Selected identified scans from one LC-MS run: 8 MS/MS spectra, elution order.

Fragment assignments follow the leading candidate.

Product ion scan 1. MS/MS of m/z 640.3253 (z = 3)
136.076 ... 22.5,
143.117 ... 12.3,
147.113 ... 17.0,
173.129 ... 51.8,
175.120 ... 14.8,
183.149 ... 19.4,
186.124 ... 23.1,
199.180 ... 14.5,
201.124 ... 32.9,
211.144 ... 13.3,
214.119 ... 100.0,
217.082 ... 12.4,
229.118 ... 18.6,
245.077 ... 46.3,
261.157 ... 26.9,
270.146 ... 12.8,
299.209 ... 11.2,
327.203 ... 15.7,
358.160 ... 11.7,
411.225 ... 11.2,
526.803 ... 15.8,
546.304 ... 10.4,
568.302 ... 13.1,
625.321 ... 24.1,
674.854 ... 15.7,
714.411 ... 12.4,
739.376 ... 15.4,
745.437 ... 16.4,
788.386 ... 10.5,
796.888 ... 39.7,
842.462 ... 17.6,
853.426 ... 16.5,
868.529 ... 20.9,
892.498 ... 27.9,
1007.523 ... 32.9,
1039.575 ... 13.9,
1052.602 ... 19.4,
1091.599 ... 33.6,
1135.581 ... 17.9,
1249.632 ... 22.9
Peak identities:
| m/z | ion |
|---|---|
| 147.113 | y1 +K |
| 261.157 | y2 +N |
| 745.437 | y6 |
| 892.498 | y7 +F |
| 1007.523 | y8 +D |
| 1135.581 | y9 +Q |
| 568.302 | y9++ |
| 1249.632 | y10 +N |
| 625.321 | y10++ |
| 674.854 | y11++ +V |
| 739.376 | y12++ +E |
| 796.888 | y13++ +D |
| 853.426 | y14++ +I |
| 214.119 | b2 +(+43.01)-GL |
| 327.203 | b3 +I |
| 186.124 | a2 |
| 299.209 | a3 |
| 201.124 | int. ID-CO |
| 217.082 | int. DE-CO |
| 229.118 | int. ID |
| 245.077 | int. DE |
| 358.160 | int. IDE |
Proposed peptides:
  (+43.01)-GLIDEVNQDFTNRINK (confidence 0.99)
Calculated monoisotopic mass: 1917.9545 Da
Precursor error: -0.2 ppm
Protein's organism: Homo sapiens
Stretches of unproven order: G1-L2, T11-I14

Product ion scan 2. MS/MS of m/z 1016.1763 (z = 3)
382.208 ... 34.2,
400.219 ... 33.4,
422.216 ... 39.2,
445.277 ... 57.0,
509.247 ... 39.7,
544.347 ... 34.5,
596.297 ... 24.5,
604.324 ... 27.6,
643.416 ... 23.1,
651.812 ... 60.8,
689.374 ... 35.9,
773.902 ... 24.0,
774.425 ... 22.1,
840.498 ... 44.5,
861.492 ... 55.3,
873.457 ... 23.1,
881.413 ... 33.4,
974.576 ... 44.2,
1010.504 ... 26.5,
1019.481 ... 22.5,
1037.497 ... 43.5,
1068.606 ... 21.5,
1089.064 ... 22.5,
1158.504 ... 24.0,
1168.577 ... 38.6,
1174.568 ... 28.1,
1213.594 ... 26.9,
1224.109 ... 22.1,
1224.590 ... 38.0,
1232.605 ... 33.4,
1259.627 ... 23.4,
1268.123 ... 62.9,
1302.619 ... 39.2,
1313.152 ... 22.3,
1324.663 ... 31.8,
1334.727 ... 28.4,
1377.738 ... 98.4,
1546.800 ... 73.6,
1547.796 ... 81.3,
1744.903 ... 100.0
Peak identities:
| m/z | ion |
|---|---|
| 445.277 | y4 |
| 544.347 | y5 +V |
| 643.416 | y6 +V |
| 861.492 | y8 +SM |
| 974.576 | y9 +I |
| 1334.727 | y12 +SC(+57.02)I |
| 1546.800 | y14 +PD |
| 773.902 | y14++ |
| 1744.903 | y16 +PT |
| 1313.152 | y24++ |
| 422.216 | b3 +(+43.01)-IQH |
| 509.247 | b4 +S |
| 1037.497 | b9 |
| 1174.568 | b10 +H |
| 1302.619 | b11 +Q |
| 651.812 | b11++ |
| 604.324 | b5-H2O |
| 1019.481 | b9-H2O |
| 1010.504 | precursor-NH3+++ |
| 1547.796 | y14 iso1 |
Proposed peptides:
  (+43.01)-IQHSITAQDHQPTPDSC(+57.02)IISMVVGQLK (confidence 0.90)
Calculated monoisotopic mass: 3045.5012 Da
Precursor error: +1.9 ppm
Protein's organism: Homo sapiens
Stretches of unproven order: I1-H3, I5-D9, P12-T13, P14-D15, S16-I18, S20-M21, G24-K27

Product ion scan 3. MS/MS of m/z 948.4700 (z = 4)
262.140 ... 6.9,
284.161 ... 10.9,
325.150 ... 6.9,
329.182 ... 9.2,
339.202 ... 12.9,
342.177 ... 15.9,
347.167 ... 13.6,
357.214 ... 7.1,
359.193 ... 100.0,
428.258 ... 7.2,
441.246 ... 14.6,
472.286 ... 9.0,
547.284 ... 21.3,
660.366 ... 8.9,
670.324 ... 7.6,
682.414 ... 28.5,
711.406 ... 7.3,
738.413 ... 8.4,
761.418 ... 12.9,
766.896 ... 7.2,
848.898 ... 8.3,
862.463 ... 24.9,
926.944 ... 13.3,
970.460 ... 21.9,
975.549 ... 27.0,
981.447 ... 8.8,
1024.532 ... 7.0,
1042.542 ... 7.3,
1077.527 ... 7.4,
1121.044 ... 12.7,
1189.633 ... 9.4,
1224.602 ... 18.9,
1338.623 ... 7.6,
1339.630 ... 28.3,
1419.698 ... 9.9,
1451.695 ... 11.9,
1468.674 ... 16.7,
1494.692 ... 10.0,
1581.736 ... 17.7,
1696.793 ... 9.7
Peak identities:
| m/z | ion |
|---|---|
| 262.140 | y2 +DK |
| 359.193 | y3 +P |
| 682.414 | y6 +PLI |
| 1224.602 | y11 |
| 1339.630 | y12 +N(+0.98) |
| 670.324 | y12++ |
| 1468.674 | y13 +E |
| 1696.793 | y15 +DL |
| 848.898 | y15++ |
| 926.944 | y17++ +GV |
| 970.460 | y18++ +S |
| 1077.527 | y20++ +TL |
| 1121.044 | y21++ +S |
| 357.214 | b4 |
| 428.258 | b5 +A |
| 339.202 | b4-H2O |
| 711.406 | b8-H2O |
| 1042.542 | b11-H2O |
| 1419.698 | b14-H2O |
| 329.182 | int. ASVA |
Proposed peptides:
  VASVASTLETTFETISTLSGVDLEN(+0.98)GTC(+57.02)SHPLIPDK (confidence 0.90)
Calculated monoisotopic mass: 3789.8506 Da
Precursor error: +0.1 ppm
Protein's organism: Homo sapiens
Stretches of unproven order: V1-V4, S6-I15, T17-L18, G20-V21, D22-L23, G26-H30, P31-I33, D35-K36
Probably co-isolated: QNVVPTVLALGSDVDM(+15.99)DVLTTLSLGDR (3+), giving b3 342.177, y3 347.167, b4 441.246, y5 547.284, y6 660.366, b7 738.413, y7 761.418, y8 862.463, y9 975.549

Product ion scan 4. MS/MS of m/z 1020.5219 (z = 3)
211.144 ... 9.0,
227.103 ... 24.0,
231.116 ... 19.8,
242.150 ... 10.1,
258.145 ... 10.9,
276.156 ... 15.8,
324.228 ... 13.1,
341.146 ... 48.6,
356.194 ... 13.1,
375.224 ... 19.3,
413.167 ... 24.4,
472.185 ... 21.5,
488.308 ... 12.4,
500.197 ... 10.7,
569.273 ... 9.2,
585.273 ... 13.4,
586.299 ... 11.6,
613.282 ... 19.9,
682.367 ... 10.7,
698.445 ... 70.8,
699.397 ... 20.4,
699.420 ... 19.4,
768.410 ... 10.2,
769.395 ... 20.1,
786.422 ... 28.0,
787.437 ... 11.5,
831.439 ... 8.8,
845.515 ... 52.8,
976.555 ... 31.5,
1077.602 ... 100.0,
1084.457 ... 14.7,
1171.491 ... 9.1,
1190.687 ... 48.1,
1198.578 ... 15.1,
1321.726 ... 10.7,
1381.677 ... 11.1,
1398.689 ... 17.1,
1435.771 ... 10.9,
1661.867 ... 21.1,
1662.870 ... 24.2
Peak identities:
| m/z | ion |
|---|---|
| 276.156 | y2 +EK |
| 375.224 | y3 +V |
| 488.308 | y4 +L |
| 698.445 | y6 +PL |
| 845.515 | y7 +F |
| 976.555 | y8 +M |
| 1077.602 | y9 +T |
| 1190.687 | y10 +I |
| 1321.726 | y11 +M |
| 1435.771 | y12 +N |
| 1661.867 | y14 +PE |
| 831.439 | y14++ |
| 231.116 | b2 +MV |
| 586.299 | b5 +LQN |
| 786.422 | b7 +LS |
| 1198.578 | b11 |
| 1398.689 | b13 +LS |
| 258.145 | y2-H2O |
| 569.273 | b5-NH3 |
| 682.367 | b6-NH3 |
| 768.410 | b7-H2O |
| 769.395 | b7-NH3 |
| 1381.677 | b13-NH3 |
| 211.144 | int. PL |
| 227.103 | int. PE |
| 242.150 | int. LQ |
| 324.228 | int. PLL |
| 341.146 | int. PEN |
| 356.194 | int. LQN |
| 413.167 | int. PEAD |
| 472.185 | int. PENM |
| 585.273 | int. PENMI |
| 613.282 | int. PEADLS |
| 1662.870 | y14 iso1 |
Proposed peptides:
  MVLQNLSPEADLSPENMITMFPLLVEK (confidence 0.99)
Calculated monoisotopic mass: 3058.5429 Da
Precursor error: +0.3 ppm
Protein's organism: Homo sapiens
Stretches of unproven order: M1-V2, L3-N5, L6-S7, P8-D11, L12-S13, P14-E15, P22-L23, E26-K27

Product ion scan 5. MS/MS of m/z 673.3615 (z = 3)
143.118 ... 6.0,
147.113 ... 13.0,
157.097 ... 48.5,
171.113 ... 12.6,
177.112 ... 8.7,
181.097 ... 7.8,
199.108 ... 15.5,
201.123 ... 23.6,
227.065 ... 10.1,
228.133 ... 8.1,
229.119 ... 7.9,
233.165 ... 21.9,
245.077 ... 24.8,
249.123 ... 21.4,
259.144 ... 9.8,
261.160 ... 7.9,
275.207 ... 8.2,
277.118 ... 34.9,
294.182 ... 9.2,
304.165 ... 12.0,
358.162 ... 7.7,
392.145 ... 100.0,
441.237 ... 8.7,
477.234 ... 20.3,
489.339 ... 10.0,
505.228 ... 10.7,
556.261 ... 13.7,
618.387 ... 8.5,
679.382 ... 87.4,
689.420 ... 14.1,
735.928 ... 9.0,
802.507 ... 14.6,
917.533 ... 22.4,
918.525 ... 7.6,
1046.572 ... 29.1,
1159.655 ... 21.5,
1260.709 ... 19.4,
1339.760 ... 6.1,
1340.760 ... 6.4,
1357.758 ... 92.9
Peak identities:
| m/z | ion |
|---|---|
| 147.113 | y1 +K |
| 275.207 | y2 +K |
| 489.339 | y4 +TL |
| 618.387 | y5 +E |
| 689.420 | y6 +A |
| 802.507 | y7 +L |
| 917.533 | y8 +D |
| 1046.572 | y9 +E |
| 1159.655 | y10 +L |
| 1260.709 | y11 +T |
| 1357.758 | y12 +P |
| 679.382 | y12++ |
| 735.928 | y13++ +I |
| 157.097 | b1 +(+43.01)-I |
| 304.165 | b2 +F |
| 171.113 | int. PT-CO |
| 181.097 | int. PT-H2O |
| 199.108 | int. PT |
| 201.123 | int. DI-CO |
| 227.065 | int. ED-H2O |
| 229.119 | int. DI |
| 245.077 | int. ED |
| 249.123 | int. FE-CO |
| 277.118 | int. FE |
| 358.162 | int. EDI |
| 392.145 | int. FED |
| 441.237 | int. PTLE |
| 505.228 | int. FEDI |
| 556.261 | int. PTLED |
Proposed peptides:
  (+43.01)-IFEDIPTLEDLAETLKK (confidence 0.99)
Calculated monoisotopic mass: 2017.0619 Da
Precursor error: +0.4 ppm
Protein's organism: Homo sapiens
Stretches of unproven order: E3-D4, T14-L15

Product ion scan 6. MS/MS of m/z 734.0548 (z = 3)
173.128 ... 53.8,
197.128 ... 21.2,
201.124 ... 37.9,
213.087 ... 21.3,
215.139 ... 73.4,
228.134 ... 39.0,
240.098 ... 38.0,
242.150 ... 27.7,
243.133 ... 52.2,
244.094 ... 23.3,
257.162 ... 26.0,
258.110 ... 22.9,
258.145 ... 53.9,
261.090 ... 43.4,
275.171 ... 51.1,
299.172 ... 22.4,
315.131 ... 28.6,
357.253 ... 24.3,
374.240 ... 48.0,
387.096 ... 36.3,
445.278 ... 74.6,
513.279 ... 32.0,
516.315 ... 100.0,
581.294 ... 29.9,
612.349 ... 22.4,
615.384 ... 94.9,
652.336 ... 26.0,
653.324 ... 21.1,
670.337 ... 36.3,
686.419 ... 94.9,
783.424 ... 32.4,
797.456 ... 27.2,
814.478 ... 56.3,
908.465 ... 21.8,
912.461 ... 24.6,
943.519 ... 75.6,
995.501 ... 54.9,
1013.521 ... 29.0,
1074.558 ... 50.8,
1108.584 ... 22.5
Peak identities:
| m/z | ion |
|---|---|
| 275.171 | y2 +QK |
| 374.240 | y3 +V |
| 445.278 | y4 +A |
| 516.315 | y5 +A |
| 615.384 | y6 +V |
| 686.419 | y7 +A |
| 814.478 | y8 +Q |
| 943.519 | y9 +E |
| 1074.558 | y10 +M |
| 243.133 | b2 +EL |
| 670.337 | b6 |
| 783.424 | b7 +L |
| 912.461 | b8 +E |
| 1013.521 | b9 +T |
| 257.162 | y2-H2O |
| 258.145 | y2-NH3 |
| 797.456 | y8-NH3 |
| 581.294 | b5-H2O |
| 652.336 | b6-H2O |
| 995.501 | b9-H2O |
| 1108.584 | b10-H2O |
| 215.139 | a2 |
| 228.134 | int. IN |
| 240.098 | int. EQ-H2O |
| 242.150 | int. AVA |
| 244.094 | int. NE |
| 258.110 | int. EQ |
| 261.090 | int. ME |
| 299.172 | int. QAV |
| 315.131 | int. NEA |
Proposed peptides:
  ELINEALETLMEQAVAAVQK (confidence 0.99)
Calculated monoisotopic mass: 2199.1457 Da
Precursor error: -1.4 ppm
Protein's organism: Homo sapiens
Stretches of unproven order: E1-L2, I3-A6, Q19-K20

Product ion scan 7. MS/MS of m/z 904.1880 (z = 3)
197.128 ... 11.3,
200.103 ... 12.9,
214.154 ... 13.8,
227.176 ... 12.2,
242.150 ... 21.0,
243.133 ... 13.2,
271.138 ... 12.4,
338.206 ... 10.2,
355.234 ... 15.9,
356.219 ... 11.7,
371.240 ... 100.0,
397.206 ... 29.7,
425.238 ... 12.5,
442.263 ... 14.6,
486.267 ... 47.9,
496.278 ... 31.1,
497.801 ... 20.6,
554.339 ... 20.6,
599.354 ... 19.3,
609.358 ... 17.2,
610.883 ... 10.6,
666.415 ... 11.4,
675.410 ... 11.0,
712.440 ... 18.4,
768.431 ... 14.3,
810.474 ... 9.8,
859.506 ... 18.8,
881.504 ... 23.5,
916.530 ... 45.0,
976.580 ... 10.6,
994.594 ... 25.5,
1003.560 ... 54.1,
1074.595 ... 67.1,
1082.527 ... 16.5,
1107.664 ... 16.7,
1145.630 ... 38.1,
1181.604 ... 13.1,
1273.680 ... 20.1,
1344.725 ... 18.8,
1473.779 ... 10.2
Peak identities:
| m/z | ion |
|---|---|
| 371.240 | y3 +PVR |
| 486.267 | y4 +D |
| 1003.560 | y9 |
| 1074.595 | y10 +A |
| 1145.630 | y11 +A |
| 1273.680 | y12 +Q |
| 1344.725 | y13 +A |
| 1473.779 | y14 +E |
| 554.339 | b5 |
| 197.128 | int. PV |
| 200.103 | int. AQ |
| 227.176 | int. LL |
| 243.133 | int. LE |
| 271.138 | int. AQA |
| 338.206 | int. LLE-H2O |
| 356.219 | int. LLE |
| 425.238 | int. LVDP |
Proposed peptides:
  (+43.01)-GLLRATTAALLLEAQAATGFLVDPVR (confidence 0.90)
Calculated monoisotopic mass: 2709.5177 Da
Precursor error: +9.0 ppm
Protein's organism: Homo sapiens
Stretches of unproven order: G1-A5, T6-L12, T18-V22, P24-R26

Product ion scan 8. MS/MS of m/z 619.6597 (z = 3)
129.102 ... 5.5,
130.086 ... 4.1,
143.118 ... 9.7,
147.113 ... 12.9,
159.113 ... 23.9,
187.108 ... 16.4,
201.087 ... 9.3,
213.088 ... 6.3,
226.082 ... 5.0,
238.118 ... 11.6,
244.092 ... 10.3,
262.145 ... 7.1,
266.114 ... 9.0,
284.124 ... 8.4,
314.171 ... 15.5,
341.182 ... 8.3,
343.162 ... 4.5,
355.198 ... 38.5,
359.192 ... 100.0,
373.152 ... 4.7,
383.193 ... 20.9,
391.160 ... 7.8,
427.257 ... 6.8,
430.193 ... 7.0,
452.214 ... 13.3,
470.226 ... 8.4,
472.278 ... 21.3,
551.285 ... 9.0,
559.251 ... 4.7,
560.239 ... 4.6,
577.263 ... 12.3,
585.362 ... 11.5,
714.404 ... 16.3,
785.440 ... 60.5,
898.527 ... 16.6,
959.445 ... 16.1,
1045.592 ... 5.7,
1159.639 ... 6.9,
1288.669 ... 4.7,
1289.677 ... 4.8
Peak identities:
| m/z | ion |
|---|---|
| 147.113 | y1 +K |
| 359.192 | y3 +PD |
| 472.278 | y4 +L |
| 585.362 | y5 +L |
| 714.404 | y6 +E |
| 785.440 | y7 +A |
| 898.527 | y8 +I |
| 1045.592 | y9 +F |
| 1159.639 | y10 +N |
| 1288.669 | y11 +E |
| 213.088 | b2 +(-17.03)-QT |
| 284.124 | b3 +A |
| 383.193 | b4 +V |
| 470.226 | b5 +S |
| 959.445 | b9 |
| 129.102 | y1-H2O |
| 130.086 | y1-NH3 |
| 341.182 | y3-H2O |
| 266.114 | b3-H2O |
| 452.214 | b5-H2O |
| 551.285 | b6-H2O |
| 355.198 | a4 |
| 159.113 | int. VS-CO |
| 187.108 | int. VS |
| 201.087 | int. AE |
| 226.082 | int. EN-H2O |
| 244.092 | int. EN |
| 314.171 | int. IAE |
| 343.162 | int. VEN |
| 373.152 | int. ENF-H2O |
| 391.160 | int. ENF |
| 427.257 | int. IAEL |
| 430.193 | int. SVEN |
| 1289.677 | y11 iso1 |
Proposed peptides:
  (-17.03)-QTAVSVENFIAELLPDK (confidence 0.99)
Calculated monoisotopic mass: 1855.9567 Da
Precursor error: +0.3 ppm
Protein's organism: Homo sapiens
Stretches of unproven order: Q1-T2, P15-D16

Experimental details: Sampled organism(s): Homo sapiens. The sample: material: high-grade serous ovarian tumour tissue; clinical group: high-grade serous ovarian cancer. Digested with trypsin. Fragmentation by HCD.